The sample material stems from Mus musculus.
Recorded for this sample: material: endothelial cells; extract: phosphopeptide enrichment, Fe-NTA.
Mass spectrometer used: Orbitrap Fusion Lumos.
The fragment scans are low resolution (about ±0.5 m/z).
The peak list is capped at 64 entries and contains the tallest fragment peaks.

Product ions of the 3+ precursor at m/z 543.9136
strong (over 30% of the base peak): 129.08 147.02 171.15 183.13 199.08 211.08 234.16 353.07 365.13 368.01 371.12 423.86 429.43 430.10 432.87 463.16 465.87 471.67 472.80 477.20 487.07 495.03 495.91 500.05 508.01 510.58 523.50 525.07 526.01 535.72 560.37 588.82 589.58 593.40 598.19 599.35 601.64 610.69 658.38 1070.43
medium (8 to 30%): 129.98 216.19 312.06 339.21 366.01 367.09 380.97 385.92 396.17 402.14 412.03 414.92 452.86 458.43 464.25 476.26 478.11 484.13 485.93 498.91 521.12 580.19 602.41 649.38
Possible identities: {"TPLTS[+79.9663]ADEHNIHSK": "leaning", "TPLT[+79.9663]SADEHNIHSK": "doubtful"}
Same sequence; the site is what is uncertain.
Protein: Centrosomal protein of 170 kDa (Cep170, Q6A065) | Species: Mus musculus
Marked peaks, taking the likeliest candidate:
m/z 147.02: y1+
m/z 234.16: y2+
m/z 371.12: y3+
m/z 484.13: y4+
m/z 598.19: y5+
m/z 432.87: y7++
m/z 526.01: y9++
m/z 199.08: b2+
m/z 312.06: b3+
m/z 580.19: b5+
m/z 129.08: y1-H2O+
m/z 216.19: y2-H2O+
m/z 171.15: a2+